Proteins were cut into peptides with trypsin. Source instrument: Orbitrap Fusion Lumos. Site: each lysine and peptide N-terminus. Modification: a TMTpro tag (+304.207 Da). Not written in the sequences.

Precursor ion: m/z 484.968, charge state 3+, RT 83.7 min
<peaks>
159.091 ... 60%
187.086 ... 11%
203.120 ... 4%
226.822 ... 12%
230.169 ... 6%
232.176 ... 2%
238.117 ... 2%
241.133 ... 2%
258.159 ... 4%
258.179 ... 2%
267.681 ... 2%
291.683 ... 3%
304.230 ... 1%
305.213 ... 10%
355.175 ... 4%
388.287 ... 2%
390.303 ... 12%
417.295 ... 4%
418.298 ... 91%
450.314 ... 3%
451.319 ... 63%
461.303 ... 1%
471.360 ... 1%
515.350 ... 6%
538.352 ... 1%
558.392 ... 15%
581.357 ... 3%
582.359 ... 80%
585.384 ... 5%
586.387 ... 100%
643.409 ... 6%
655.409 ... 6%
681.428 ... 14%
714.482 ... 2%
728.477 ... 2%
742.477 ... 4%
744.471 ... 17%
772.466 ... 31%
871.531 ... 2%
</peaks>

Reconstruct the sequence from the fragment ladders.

The 3+ precursor at m/z 484.968 corresponds to a neutral mass of 1451.882 Da.

y series, C-terminal residue first, counted from water plus a proton (19.018):
y1 451.319: +432.301 = K(+304.21)
y2 582.359: +131.040 = M
y3 681.428: +99.069 = V
The gap from the last y ion to the whole peptide (MH+) is 771.46, which corresponds to residues not identified by this step

From the N-terminus, the b series, with one proton (1.007) as its origin:
b1 418.298: +417.291 = L/I with the terminal +304.21
b2 515.350: +97.052 = P
b3 586.387: +71.037 = A
b4 772.466: +186.079 = W
b5 871.531: +99.065 = V
Between the last b ion and the whole peptide (MH+ - H2O): 563.35 = tentatively K(+304.21) + M, order unknown

The match is LPAWVMK (calculated mass 1451.882 Da). These steps cannot tell L from I.

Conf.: very high
Assigned peaks: 451.319: y1, 582.359: y2, 291.683: y2++, 681.428: y3, 418.298: b1, 515.350: b2, 586.387: b3, 772.466: b4, 871.531: b5, 390.303: a1, 558.392: a3, 744.471: a4, 355.175: internal PAW, 159.091: imm W, 305.213: cleaved tag